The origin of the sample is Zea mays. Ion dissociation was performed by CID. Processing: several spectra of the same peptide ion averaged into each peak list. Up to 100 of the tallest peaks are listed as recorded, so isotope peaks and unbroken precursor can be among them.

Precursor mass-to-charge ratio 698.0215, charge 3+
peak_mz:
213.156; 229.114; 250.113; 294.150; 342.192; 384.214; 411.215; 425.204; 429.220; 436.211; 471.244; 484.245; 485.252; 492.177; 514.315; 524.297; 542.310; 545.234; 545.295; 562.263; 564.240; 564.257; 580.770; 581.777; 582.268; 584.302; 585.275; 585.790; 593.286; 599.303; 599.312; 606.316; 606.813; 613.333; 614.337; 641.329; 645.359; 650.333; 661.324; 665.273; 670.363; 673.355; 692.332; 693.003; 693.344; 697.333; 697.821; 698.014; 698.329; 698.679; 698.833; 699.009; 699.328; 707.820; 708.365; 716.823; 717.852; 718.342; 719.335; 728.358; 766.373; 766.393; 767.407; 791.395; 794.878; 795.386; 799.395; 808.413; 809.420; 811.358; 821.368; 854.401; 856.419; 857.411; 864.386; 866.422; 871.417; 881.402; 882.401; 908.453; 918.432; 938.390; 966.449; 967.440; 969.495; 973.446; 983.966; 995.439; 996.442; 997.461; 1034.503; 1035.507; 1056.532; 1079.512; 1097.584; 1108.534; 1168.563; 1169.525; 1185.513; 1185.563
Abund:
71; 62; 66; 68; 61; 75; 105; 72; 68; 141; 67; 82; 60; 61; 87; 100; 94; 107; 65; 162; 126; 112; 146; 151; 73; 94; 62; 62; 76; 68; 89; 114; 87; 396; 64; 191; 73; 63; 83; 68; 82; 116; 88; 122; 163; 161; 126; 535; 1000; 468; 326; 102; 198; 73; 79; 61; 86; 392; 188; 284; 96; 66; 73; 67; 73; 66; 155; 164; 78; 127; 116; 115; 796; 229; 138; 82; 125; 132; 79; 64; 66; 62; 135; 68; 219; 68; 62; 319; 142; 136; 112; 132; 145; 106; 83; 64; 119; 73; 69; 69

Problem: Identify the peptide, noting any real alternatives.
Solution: KEFVHETLLNYGVHYDK (99%)

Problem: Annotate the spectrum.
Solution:
p 3+ 698.014
a5 613.333
y6 718.342
y8 995.439
b5 641.329
y6 isotope 719.335
y4 562.263
y8 isotope 996.442
b7 2+ 436.211
y7-NH3 864.386
y8 2nd isotope 997.461
y7 881.402
b7 871.417
b7-NH3 854.401
b10 2+ 606.316
y4-NH3 545.234
p-NH3 3+ 692.332
b10 2+ isotope 606.813
y12-NH3 2+ 717.852
y5 661.324
b9 1097.584
b8-NH3 2+ 484.245
y7 isotope 882.401
y13 2+ 794.878
y3 425.204
internal-GVH 294.150
b16 2+ 973.446
y13 2+ isotope 795.386
a5 isotope 614.337
y9 1108.534

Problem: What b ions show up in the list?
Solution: b5, b7, b9, b10 and b16.

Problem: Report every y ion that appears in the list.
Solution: y3, y4, y5, y6, y7, y8, y9 and y13.

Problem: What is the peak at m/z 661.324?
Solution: m/z 661.324, ion y5, the last 5 residues (VHYDK), charge 1+.